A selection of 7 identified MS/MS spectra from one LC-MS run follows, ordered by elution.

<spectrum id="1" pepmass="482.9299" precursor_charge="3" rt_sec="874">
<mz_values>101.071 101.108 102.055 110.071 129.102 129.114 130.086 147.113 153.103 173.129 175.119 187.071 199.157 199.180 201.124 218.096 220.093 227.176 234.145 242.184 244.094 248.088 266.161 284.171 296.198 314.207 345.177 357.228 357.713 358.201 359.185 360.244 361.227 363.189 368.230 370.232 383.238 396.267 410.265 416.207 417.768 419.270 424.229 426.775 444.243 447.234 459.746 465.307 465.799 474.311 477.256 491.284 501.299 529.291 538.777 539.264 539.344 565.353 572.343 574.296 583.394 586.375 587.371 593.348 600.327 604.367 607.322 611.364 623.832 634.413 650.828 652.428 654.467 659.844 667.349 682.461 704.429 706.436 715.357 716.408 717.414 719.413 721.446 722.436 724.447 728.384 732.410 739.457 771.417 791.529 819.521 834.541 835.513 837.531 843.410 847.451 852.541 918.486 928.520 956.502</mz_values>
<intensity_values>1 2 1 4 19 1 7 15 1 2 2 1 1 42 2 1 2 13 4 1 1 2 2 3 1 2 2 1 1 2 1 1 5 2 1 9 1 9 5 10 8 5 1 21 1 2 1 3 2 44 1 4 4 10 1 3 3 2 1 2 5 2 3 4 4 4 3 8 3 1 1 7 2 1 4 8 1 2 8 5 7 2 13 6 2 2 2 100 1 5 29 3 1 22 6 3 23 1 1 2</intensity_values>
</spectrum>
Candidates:
- RAMGIADQLKESK	99%
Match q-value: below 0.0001
Observed mass: 1445.768 Da
Annotation: y1 (147.113), y2 (234.145), y3 (363.189), y4 (491.284), y5 (604.367), y7 (847.451), y7^2+ (424.229), y8 (918.486), y8^2+ (459.746), b3 (359.185), b4 (416.207), b5 (529.291), b6 (600.327), b7 (715.357), b8 (843.410), b9 (956.502), b11^2+ (607.322), b12^2+ (650.828), y1-H2O (129.102), y1-NH3 (130.086), y3-H2O (345.177), y6-H2O^2+ (357.713), y6-NH3^2+ (358.201), a1 (129.114), a5 (501.299), parent-NH3^3+ (477.256), imm Q (101.071), imm K (101.108), imm E (102.055)
Another precursor seems to contribute: LLSLRVHK, 2+, precursor 483.32. Ions: b2 (227.176), y2 (284.171), b3 (314.207), y3 (383.238), y4 (539.344), b5 (583.394), y5 (652.428), b6 (682.461), y6 (739.457), b7 (819.521), y7 (852.541)

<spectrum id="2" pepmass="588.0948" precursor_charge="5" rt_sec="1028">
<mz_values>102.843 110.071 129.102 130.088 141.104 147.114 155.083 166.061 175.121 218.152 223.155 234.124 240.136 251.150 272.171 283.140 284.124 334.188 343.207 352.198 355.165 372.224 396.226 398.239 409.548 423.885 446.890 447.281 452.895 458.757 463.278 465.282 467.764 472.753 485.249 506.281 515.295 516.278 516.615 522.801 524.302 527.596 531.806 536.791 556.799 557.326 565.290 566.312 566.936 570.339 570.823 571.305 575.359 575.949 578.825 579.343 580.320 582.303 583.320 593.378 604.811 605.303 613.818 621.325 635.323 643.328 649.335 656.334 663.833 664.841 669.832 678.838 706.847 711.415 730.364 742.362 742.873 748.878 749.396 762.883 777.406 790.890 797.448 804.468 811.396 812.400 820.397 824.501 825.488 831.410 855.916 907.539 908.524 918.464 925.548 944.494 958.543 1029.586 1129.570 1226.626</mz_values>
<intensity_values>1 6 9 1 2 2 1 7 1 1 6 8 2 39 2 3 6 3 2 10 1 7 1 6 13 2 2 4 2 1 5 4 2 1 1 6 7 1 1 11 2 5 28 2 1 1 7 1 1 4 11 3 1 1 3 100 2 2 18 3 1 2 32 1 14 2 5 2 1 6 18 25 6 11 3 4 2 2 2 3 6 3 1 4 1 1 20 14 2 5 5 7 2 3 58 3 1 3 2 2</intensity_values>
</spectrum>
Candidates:
- RKPSCRPVSEESPADAPGQLTSHYAPR	99%
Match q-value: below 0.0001
Observed mass: 2935.438 Da
Annotation: y1 (175.121), y2 (272.171), y3 (343.207), y5 (643.328), y6 (730.364), y7 (831.410), y8 (944.494), y8^2+ (472.753), y10 (1129.570), y10^2+ (565.290), y11 (1226.626), y11^2+ (613.818), y11^3+ (409.548), y12^2+ (649.335), y13^2+ (706.847), y14^2+ (742.362), y15^2+ (790.890), y15^3+ (527.596), b11^2+ (635.323), b11^3+ (423.885), b12^2+ (678.838), b12^3+ (452.895), b13^3+ (485.249), b14^2+ (762.883), b15^2+ (820.397), b16^2+ (855.916), y11-H2O^2+ (604.811), y11-NH3^2+ (605.303), b12-H2O^2+ (669.832), b15-H2O^2+ (811.396), internal-PGQ (283.140), internal-PAD (284.124), internal-PGQL (396.226), imm H (110.071)

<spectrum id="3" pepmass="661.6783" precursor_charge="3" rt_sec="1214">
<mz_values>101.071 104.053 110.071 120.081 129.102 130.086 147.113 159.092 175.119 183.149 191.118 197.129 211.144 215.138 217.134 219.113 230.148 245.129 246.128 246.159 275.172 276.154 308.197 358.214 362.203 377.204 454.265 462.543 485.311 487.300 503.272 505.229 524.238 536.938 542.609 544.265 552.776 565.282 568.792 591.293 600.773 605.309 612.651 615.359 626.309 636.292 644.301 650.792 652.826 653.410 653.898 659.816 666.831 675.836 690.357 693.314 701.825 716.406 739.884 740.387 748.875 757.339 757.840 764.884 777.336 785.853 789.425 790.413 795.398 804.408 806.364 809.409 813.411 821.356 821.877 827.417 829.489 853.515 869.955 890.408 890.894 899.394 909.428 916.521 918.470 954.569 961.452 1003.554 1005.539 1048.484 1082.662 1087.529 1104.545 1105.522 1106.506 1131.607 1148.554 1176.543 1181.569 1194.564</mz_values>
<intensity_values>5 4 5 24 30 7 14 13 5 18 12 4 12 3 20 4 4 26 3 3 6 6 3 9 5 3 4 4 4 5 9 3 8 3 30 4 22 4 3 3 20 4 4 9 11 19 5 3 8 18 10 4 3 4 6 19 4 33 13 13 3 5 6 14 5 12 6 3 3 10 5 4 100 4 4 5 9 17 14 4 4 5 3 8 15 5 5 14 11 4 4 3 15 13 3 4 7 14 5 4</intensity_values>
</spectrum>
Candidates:
- FPLPPLHSGKTNESTTKE	99%
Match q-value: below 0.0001
Observed mass: 1982.013 Da
Annotation: y2 (276.154), y3 (377.204), y5 (565.282), y8 (909.428), y11 (1181.569), y11^2+ (591.293), y12^2+ (659.816), y14^2+ (764.884), y15^2+ (813.411), y15^3+ (542.609), y16^2+ (869.955), y17^3+ (612.651), b2 (245.129), b3 (358.214), b17^2+ (918.470), y15-H2O^2+ (804.408), b15-NH3^2+ (795.398), a2 (217.134), internal-PLP (308.197), imm H (110.071), imm F (120.081)
Another precursor seems to contribute: AGREYIHNSGDANQGASSITQQLAR, 4+, precursor 661.83. Ions: y1 (175.119), y4 (487.300), y5 (615.359), b6 (690.357), y6 (716.406), b7 (827.417), y7 (829.489), y8 (916.521), y9 (1003.554), y11 (1131.607)

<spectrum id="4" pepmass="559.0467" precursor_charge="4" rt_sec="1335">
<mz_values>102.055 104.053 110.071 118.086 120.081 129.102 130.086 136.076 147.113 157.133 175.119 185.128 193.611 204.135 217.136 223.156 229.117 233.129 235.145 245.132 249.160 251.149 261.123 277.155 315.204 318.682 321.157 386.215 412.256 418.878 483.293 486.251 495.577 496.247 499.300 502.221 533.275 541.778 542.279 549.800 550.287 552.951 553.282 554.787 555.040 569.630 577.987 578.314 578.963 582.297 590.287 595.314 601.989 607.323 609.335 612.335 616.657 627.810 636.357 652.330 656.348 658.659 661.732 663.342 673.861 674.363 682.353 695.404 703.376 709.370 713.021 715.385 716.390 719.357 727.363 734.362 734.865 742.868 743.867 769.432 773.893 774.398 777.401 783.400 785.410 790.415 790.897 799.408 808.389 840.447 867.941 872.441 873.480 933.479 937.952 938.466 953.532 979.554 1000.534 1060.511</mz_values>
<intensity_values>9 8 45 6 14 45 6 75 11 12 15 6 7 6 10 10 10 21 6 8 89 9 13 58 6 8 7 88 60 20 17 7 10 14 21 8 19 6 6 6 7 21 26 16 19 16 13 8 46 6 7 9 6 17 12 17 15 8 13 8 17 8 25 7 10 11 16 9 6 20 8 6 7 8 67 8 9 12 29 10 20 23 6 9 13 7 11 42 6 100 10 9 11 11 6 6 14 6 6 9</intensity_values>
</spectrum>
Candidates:
- SREEERVRPDMVIHLPGGR	90%
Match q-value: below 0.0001
Observed mass: 2232.158 Da
Annotation: y1 (175.119), y4 (386.215), y4^2+ (193.611), y5 (499.300), y6 (636.357), y6^2+ (318.682), y9 (979.554), y12^2+ (674.363), y15^3+ (577.987), b4 (502.221), b10^2+ (627.810), b10^3+ (418.878), b12^2+ (742.868), b12^3+ (495.577), b13^2+ (799.408), b13^3+ (533.275), b14^2+ (867.941), b14^3+ (578.963), b15^3+ (616.657), y13-NH3^2+ (715.385), b12-NH3^2+ (734.362), b13-NH3^2+ (790.897), parent-NH3^4+ (554.787), imm E (102.055), imm M (104.053), imm H (110.071), parent-NH3^4+ M+1 (555.040), b12-NH3^2+ M+1 (734.865)
Another precursor seems to contribute: YLIDEAPPAK, 2+, precursor 558.80. Ions: y1 (147.113), b2 (277.155), y3 (315.204), y4 (412.256), y5 (483.293), y6 (612.335), y7 (727.363), y8 (840.447), y9 (953.532)

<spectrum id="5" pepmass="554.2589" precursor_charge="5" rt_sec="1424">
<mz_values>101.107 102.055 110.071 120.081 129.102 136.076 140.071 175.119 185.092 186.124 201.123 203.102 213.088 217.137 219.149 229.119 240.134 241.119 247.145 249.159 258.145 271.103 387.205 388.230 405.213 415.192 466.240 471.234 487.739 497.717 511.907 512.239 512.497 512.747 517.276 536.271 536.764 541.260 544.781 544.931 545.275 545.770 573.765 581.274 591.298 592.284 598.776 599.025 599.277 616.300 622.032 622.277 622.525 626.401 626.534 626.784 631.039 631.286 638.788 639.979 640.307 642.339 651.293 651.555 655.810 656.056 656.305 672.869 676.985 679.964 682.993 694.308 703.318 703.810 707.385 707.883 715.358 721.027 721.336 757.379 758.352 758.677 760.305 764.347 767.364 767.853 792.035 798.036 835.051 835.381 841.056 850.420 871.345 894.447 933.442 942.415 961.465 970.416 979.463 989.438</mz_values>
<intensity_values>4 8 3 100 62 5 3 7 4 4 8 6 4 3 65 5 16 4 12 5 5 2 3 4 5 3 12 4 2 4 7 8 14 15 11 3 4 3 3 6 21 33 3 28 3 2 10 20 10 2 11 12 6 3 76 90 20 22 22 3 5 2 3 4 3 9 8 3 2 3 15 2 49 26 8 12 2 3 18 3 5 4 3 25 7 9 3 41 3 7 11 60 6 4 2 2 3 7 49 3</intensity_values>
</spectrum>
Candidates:
- FVETEDEREVKEDGYFRGDSGFR	99%
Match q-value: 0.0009
Observed mass: 2766.258 Da
Annotation: y1 (175.119), y4 (466.240), y5 (581.274), y8^2+ (471.234), y11^2+ (638.788), y12^2+ (703.318), y13^2+ (767.364), y13^3+ (511.907), y14^3+ (544.931), y16^3+ (639.979), y17^3+ (682.993), y18^3+ (721.336), y19^3+ (764.347), y20^3+ (798.036), y21^3+ (841.056), b2 (247.145), y12-H2O^2+ (694.308), y13-H2O^2+ (758.352), b8-NH3 (989.438), a2 (219.149), internal-ERE (415.192), imm K (101.107), imm E (102.055), imm F (120.081), imm Y (136.076), y13^3+ M+1 (512.239)

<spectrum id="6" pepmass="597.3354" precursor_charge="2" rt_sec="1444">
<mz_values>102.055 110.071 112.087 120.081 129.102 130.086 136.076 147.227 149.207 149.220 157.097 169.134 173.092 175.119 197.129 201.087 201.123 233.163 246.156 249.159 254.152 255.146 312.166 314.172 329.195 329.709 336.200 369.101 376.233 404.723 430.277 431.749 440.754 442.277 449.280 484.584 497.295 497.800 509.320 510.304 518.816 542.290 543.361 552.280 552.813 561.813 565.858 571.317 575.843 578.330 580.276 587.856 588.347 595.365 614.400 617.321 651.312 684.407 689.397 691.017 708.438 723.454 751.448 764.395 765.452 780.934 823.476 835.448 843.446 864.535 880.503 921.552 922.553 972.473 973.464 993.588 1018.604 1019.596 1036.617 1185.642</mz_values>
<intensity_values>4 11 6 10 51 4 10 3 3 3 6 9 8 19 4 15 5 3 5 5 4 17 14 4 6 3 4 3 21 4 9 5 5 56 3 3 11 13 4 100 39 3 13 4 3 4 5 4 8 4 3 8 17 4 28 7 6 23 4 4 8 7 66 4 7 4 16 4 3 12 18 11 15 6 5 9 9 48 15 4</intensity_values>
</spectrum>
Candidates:
- AELEHALALAR	99%
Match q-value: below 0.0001
Observed mass: 1192.656 Da
Annotation: y1 (175.119), y2 (246.156), y4 (430.277), y5 (543.361), y6 (614.400), y7 (751.448), y7^2+ (376.233), y8 (880.503), y8^2+ (440.754), y9 (993.588), y9^2+ (497.295), y10^2+ (561.813), b2 (201.087), b3 (314.172), b5 (580.276), b6 (651.312), b7 (764.395), y8-H2O^2+ (431.749), y10-H2O^2+ (552.813), a2 (173.092), a5 (552.280), imm E (102.055), imm H (110.071), imm R-NH3 (112.087)

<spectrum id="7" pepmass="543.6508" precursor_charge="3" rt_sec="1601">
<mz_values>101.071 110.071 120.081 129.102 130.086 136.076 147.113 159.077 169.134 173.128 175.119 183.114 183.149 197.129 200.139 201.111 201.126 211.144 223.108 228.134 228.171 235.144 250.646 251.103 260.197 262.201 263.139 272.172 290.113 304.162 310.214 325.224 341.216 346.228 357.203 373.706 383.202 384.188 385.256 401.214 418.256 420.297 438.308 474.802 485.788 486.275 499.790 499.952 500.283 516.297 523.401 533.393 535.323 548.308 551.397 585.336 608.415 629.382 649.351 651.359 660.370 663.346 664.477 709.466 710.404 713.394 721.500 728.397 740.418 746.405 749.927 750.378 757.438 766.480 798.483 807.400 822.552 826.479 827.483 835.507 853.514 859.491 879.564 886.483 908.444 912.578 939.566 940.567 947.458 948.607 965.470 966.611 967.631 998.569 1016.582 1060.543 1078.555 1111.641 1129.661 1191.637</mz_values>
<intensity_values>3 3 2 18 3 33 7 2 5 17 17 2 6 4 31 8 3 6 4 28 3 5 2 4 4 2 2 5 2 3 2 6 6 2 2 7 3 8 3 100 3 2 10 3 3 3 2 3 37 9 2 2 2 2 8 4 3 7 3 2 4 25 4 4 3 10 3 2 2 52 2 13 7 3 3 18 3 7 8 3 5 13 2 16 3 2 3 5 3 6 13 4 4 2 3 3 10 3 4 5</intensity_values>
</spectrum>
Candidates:
- LPVKIIGTGSYVPER	99%
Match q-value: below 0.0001
Observed mass: 1627.931 Da
Annotation: y1 (175.119), y2 (304.162), y3 (401.214), y3^2+ (201.111), y4 (500.283), y4^2+ (250.646), y5 (663.346), y6 (750.378), y7 (807.400), y8 (908.444), y9 (965.470), y10 (1078.555), y11 (1191.637), y12^2+ (660.370), b2 (211.144), b3 (310.214), b4 (438.308), b5 (551.397), b6 (664.477), b7 (721.500), b8 (822.552), b9 (879.564), b11 (1129.661), y3-H2O (383.202), y3-NH3 (384.188), y9-H2O (947.458), y10-H2O (1060.543), y12-H2O^2+ (651.359), b4-H2O (420.297), b10-H2O^2+ (474.802), a2 (183.149), a5 (523.401), internal-GT (159.077), internal-PV-CO (169.134), internal-PV (197.129), internal-SY-CO (223.108), internal-VK (228.171), internal-YV-CO (235.144), internal-SY (251.103), internal-YV (263.139), internal-PVK (325.224), internal-PVKIIG (608.415), imm Y (136.076)
Another precursor seems to contribute: TVEQIMIPR, 2+, precursor 543.80. Ions: y2 (272.172), y3 (385.256), y4 (516.297), y5 (629.382), y6 (757.438), y7 (886.483)

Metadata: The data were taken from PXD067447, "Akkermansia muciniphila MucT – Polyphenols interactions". Sample species: Akkermansia muciniphila ATCC BAA-835. Sample conditions: strain: MucT (ATCC BAA-835); material: cells; medium: basal medium; treatment: vehicle control; time: 12 h. Enzyme used for proteolysis: trypsin. Instrument used: Orbitrap Exploris 480. Fragmentation used: HCD.